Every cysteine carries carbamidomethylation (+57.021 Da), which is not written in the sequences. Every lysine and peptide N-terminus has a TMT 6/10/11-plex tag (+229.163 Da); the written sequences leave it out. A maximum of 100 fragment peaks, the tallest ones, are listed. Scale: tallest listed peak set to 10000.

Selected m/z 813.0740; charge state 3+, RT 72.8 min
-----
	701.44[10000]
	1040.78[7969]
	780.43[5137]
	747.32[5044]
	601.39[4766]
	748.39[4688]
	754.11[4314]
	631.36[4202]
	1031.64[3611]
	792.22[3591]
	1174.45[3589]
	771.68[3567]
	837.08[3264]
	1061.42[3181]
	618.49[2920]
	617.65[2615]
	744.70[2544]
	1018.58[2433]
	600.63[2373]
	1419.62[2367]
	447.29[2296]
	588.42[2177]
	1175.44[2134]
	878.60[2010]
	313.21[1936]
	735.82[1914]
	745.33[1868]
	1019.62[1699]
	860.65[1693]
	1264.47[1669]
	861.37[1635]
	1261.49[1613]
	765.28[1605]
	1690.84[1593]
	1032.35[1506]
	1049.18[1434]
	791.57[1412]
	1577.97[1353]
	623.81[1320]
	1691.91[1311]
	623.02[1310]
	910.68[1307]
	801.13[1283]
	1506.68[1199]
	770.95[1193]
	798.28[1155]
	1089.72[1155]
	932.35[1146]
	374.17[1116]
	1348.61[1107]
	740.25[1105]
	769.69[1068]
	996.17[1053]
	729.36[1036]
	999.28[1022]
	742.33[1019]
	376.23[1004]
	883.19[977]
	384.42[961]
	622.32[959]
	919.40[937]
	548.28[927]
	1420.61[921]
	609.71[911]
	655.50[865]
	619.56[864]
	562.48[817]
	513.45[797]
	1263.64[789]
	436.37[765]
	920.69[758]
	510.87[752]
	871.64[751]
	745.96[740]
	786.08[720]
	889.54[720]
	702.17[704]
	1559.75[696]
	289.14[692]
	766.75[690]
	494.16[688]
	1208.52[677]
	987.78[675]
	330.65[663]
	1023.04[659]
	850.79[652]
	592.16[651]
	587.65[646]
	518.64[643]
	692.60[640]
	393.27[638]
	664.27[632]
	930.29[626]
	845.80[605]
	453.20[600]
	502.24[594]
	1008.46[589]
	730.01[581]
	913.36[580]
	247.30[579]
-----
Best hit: not identified
Neutral mass: 2436.200 Da

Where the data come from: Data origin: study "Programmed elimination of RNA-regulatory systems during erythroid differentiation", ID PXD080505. Species listed for the study: Homo sapiens and Mus musculus. The study asks how the CTLH (GID) ubiquitin ligase complex, directed by YPEL5, eliminates RNA-regulatory proteins during late erythropoiesis. These runs are the 12 basic reversed-phase fractions of one TMT-multiplexed proteomics experiment on sorted blood reticulocytes, apparently comparing mice deficient in UBE2H or MAEA (CTLH pathway components) with controls. Experimental condition: material: sorted blood reticulocytes; method: TMT multiplexed, SPS-MS3 with FAIMS; fraction: BPRP fraction 10. Peptides were generated by digestion with trypsin. Spectra were acquired by CID fragmentation. Fragment m/z values are accurate only to about 0.5.